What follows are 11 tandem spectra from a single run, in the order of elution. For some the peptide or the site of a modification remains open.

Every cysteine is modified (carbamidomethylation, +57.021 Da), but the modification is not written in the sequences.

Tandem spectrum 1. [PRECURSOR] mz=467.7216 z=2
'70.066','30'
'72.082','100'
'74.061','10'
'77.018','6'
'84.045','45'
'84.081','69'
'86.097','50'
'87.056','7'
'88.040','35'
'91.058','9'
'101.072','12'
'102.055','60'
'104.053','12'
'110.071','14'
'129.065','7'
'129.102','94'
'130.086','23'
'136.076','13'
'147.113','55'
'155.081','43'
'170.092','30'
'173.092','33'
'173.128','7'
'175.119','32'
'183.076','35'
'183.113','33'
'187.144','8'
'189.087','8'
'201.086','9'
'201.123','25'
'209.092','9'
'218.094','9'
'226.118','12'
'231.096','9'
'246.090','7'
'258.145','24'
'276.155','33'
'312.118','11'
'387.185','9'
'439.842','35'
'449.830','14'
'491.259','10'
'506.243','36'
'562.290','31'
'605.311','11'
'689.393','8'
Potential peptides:
1) EAEVTEEK [0.90]
Precursor mass error: -0.5 ppm
Protein's organism: Glycine max
Residues the ladder does not order: E1-A2, T5-E6
Assigned peaks: 72.082 = immonium V | 129.102 = y1-H2O | 84.081 = immonium K-NH3 | 102.055 = a1 | 147.113 = y1 | 84.045 = immonium E-H2O | 506.243 = y4 | 183.076 = b2-H2O | 173.092 = a2 | 276.155 = y2 | 258.145 = y2-H2O | 130.086 = y1-NH3 | 312.118 = b3-H2O | 605.311 = y5 | 74.061 = immonium T | 387.185 = y3-H2O | 201.086 = b2

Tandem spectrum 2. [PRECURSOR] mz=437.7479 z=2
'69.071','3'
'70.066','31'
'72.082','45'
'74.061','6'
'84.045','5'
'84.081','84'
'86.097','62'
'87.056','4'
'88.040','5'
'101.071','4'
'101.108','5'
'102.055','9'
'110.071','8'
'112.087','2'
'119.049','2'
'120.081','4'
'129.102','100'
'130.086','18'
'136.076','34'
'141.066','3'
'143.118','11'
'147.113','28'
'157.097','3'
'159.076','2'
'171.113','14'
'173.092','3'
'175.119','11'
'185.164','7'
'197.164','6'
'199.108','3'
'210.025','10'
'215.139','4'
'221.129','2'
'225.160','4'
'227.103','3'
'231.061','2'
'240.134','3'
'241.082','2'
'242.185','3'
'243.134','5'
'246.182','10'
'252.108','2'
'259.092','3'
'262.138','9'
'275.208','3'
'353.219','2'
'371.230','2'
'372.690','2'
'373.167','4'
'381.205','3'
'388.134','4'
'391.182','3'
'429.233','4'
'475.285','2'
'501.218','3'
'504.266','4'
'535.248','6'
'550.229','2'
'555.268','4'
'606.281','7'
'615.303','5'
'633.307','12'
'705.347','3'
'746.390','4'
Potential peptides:
1) LKEIEDK [0.90]
Precursor mass error: +0.6 ppm
Residues the ladder does not order: none
Assigned peaks: 129.102 = y1-H2O | 84.081 = immonium K-NH3 | 86.097 = immonium L/I | 147.113 = y1 | 130.086 = y1-NH3 | 633.307 = y5 | 102.055 = immonium E | 262.138 = y2 | 615.303 = y5-H2O | 84.045 = immonium E-H2O | 101.108 = immonium K | 88.040 = immonium D | 373.167 = y3-H2O | 429.233 = precursor-NH3 2+ | 225.160 = b2-NH3 | 504.266 = y4 | 391.182 = y3 | 381.205 = y6 2+ | 242.185 = b2 | 371.230 = b3 | 372.690 = y6-NH3 2+ | 353.219 = b3-H2O

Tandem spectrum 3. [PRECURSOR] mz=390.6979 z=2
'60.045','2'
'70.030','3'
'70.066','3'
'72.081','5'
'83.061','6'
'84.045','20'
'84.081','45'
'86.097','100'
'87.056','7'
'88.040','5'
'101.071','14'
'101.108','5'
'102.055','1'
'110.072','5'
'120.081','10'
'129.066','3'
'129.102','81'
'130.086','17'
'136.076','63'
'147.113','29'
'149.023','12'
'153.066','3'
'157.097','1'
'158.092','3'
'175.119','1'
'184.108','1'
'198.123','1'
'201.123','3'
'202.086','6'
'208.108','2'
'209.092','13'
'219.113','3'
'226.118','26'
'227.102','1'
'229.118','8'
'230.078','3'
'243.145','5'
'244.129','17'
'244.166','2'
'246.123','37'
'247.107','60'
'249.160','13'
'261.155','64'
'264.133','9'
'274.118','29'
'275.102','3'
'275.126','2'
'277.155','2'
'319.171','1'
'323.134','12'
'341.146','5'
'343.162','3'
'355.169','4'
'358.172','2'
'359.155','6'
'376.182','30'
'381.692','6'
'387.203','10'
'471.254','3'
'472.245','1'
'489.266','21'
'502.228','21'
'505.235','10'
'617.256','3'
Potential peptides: no reliable match

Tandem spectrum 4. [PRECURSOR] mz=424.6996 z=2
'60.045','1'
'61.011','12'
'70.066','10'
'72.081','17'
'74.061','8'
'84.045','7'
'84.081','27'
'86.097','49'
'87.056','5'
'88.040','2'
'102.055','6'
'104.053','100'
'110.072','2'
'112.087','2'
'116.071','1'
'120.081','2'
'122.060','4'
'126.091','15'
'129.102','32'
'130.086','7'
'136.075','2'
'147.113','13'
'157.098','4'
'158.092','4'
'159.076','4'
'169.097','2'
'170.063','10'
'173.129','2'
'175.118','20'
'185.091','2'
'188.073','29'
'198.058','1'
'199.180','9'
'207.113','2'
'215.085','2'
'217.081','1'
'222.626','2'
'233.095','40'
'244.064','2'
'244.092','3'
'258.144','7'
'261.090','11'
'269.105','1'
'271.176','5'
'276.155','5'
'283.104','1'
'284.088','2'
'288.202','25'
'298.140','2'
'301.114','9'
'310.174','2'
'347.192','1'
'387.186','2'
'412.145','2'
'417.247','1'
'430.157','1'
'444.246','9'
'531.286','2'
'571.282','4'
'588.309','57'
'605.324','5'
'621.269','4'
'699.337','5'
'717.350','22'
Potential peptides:
1) MEGNEIR [0.98]
Precursor mass error: -1.4 ppm
Protein's organism: Glycine max
Residues the ladder does not order: none
Assigned peaks: 104.053 = immonium M | 588.309 = y5 | 86.097 = immonium L/I | 233.095 = a2 | 288.202 = y2 | 717.350 = y6 | 175.118 = y1 | 261.090 = b2 | 301.114 = internal EGN | 84.045 = immonium E-H2O | 102.055 = immonium E | 271.176 = y2-NH3 | 87.056 = immonium N | 699.337 = y6-H2O | 571.282 = y5-NH3 | 158.092 = y1-NH3 | 244.092 = internal NE | 531.286 = y4 | 112.087 = immonium R-NH3 | 417.247 = y3 | 283.104 = internal EGN-H2O | 430.157 = internal EGNE

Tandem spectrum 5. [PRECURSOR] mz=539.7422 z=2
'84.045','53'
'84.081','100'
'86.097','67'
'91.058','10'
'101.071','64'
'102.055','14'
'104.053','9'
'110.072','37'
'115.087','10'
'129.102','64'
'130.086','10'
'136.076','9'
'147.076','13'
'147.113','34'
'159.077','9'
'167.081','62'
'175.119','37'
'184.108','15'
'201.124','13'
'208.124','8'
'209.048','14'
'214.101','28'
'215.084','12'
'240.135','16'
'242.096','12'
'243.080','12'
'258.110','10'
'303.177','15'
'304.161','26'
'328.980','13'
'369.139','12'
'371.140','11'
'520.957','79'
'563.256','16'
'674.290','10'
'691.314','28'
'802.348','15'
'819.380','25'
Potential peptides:
1) QMQQEMQR [0.95]
Precursor mass error: +0.3 ppm
Protein's organism: Glycine max
Residues the ladder does not order: Q1-M2, E5-M6
Assigned peaks: 101.071 = a1 | 84.045 = immonium E-H2O | 175.119 = y1 | 691.314 = y5 | 819.380 = y6 | 563.256 = y4 | 303.177 = y2 | 802.348 = y6-NH3 | 102.055 = immonium E | 242.096 = b2-H2O | 243.080 = b2-NH3 | 371.140 = b3-NH3 | 674.290 = y5-NH3 | 104.053 = immonium M

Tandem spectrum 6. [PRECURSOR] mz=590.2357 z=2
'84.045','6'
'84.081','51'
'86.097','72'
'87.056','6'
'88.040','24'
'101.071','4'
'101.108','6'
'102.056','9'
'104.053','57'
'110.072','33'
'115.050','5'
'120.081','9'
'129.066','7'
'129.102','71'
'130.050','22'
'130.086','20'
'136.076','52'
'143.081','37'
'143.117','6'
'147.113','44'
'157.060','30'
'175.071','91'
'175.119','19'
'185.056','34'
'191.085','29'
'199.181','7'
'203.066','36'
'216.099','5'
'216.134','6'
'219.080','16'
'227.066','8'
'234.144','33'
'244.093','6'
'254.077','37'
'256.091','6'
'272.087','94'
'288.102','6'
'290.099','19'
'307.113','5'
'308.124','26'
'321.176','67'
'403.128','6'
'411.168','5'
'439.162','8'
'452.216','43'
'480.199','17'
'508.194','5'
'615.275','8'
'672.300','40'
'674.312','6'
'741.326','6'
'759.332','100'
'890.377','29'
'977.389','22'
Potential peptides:
1) DSSMSGYMSSK [0.99]
Precursor mass error: -1.3 ppm
Residues the ladder does not order: D1-S2
Assigned peaks: 759.332 = y7 | 272.087 = b3-H2O | 175.071 = a2 | 129.102 = y1-H2O | 321.176 = y3 | 104.053 = immonium M | 136.076 = immonium Y | 84.081 = immonium K-NH3 | 147.113 = y1 | 452.216 = y4 | 672.300 = y6 | 203.066 = b2 | 185.056 = b2-H2O | 234.144 = y2 | 191.085 = internal SM-CO | 890.377 = y8 | 308.124 = internal SGY | 88.040 = a1 | 130.086 = y1-NH3 | 290.099 = b3 | 480.199 = y9-H2O 2+ | 219.080 = internal SM | 615.275 = y5 | 439.162 = internal MSGY | 741.326 = y7-H2O | 403.128 = b4-H2O | 101.108 = immonium K | 216.134 = y2-H2O

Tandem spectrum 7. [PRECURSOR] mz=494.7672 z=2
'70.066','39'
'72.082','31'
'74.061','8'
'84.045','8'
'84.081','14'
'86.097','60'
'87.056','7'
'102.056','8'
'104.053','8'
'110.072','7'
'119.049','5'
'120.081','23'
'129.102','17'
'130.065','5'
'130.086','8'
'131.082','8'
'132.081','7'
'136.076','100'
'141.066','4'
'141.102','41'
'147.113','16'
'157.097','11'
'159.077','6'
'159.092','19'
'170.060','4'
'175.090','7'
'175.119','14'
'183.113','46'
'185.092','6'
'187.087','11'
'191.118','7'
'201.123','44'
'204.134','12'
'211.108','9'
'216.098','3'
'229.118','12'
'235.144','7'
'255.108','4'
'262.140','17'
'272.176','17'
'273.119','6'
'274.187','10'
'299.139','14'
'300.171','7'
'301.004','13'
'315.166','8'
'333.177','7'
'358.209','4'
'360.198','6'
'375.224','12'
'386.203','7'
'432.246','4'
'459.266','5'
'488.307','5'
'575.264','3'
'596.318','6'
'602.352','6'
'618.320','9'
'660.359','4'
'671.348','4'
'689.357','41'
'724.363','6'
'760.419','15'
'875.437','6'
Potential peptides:
1) EVGTNLLDK [0.95]
Precursor mass error: -3.9 ppm
Protein's organism: Glycine max
Residues the ladder does not order: E1-V2, G3-T4
Assigned peaks: 86.097 = immonium L/I | 201.123 = a2 | 72.082 = immonium V | 262.140 = y2 | 129.102 = y1-H2O | 147.113 = y1 | 760.419 = y7 | 84.081 = immonium K-NH3 | 229.118 = b2 | 375.224 = y3 | 211.108 = b2-H2O | 102.056 = a1 | 130.086 = y1-NH3 | 84.045 = immonium E-H2O | 74.061 = immonium T | 87.056 = immonium N | 386.203 = internal GTNL | 602.352 = y5 | 273.119 = internal GTN | 488.307 = y4 | 255.108 = internal GTN-H2O

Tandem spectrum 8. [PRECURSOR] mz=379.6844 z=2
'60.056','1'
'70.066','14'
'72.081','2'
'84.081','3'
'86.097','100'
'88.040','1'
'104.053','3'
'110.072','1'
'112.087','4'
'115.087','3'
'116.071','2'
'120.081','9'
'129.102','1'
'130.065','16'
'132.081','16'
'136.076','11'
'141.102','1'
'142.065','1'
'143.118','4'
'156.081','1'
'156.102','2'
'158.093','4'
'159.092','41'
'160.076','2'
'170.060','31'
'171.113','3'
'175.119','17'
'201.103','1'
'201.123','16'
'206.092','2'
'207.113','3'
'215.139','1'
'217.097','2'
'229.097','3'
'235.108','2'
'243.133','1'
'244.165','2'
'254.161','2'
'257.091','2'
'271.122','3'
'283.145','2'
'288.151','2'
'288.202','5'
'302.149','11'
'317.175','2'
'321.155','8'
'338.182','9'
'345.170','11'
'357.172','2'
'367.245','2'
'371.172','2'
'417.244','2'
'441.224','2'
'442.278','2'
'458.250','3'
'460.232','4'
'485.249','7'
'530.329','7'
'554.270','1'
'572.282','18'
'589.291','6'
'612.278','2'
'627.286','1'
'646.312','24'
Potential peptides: no reliable match

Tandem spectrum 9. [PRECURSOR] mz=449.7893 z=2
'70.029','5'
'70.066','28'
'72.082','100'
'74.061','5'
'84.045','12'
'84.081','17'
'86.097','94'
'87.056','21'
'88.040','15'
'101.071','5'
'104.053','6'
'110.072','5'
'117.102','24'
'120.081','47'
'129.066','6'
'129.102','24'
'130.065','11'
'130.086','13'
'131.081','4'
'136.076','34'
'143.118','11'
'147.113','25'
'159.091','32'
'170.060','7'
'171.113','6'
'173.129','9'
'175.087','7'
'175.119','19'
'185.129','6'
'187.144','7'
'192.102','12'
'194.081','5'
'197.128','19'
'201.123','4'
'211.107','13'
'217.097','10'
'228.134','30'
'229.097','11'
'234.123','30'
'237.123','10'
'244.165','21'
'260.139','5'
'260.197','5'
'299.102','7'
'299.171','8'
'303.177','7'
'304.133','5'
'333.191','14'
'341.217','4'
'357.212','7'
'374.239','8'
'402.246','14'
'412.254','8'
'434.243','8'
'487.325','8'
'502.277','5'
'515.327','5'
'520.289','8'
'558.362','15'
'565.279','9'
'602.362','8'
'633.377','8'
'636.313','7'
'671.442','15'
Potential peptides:
1) VQIALNLK [0.90]
Precursor mass error: -0.8 ppm
Residues the ladder does not order: V1-Q2
Assigned peaks: 72.082 = immonium V | 86.097 = immonium L/I | 228.134 = b2 | 147.113 = y1 | 129.102 = y1-H2O | 244.165 = y4 2+ | 87.056 = immonium N | 84.081 = immonium K-NH3 | 671.442 = y6 | 558.362 = y5 | 211.107 = b2-NH3 | 130.086 = y1-NH3 | 84.045 = immonium Q-NH3 | 299.171 = internal ALN | 487.325 = y4 | 374.239 = y3 | 412.254 = b4 | 357.212 = y3-NH3 | 260.197 = y2 | 101.071 = immonium Q | 341.217 = b3

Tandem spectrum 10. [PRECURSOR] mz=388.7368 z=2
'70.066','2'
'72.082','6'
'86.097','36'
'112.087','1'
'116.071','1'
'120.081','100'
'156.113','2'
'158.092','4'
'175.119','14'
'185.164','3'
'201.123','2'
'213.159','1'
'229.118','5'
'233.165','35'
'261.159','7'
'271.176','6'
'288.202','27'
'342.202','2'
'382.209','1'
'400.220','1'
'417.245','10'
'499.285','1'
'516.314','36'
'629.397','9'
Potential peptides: unknown

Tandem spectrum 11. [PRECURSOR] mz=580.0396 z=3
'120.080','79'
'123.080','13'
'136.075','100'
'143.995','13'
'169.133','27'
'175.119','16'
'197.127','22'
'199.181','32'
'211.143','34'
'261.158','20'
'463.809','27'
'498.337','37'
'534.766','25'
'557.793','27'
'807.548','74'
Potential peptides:
1) FLLPLIYAPVLPLIR [0.90]
Precursor mass error: +0.7 ppm
Residues the ladder does not order: F1-L2, L3-A8, P9-L11, P12-I14
Assigned peaks: 136.075 = immonium Y | 120.080 = immonium F | 807.548 = y7 | 498.337 = y4 | 211.143 = internal LP | 169.133 = internal PV-CO | 197.127 = internal PV | 261.158 = b2 | 175.119 = y1

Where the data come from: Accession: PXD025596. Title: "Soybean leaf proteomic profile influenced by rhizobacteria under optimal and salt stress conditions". The sample under study is from Glycine max. Recorded for this sample: material: leaf; setting: growth chamber, vermiculite; time: 28 days after planting. The protein sample was treated with trypsin for digestion. Data were collected on Q Exactive HF.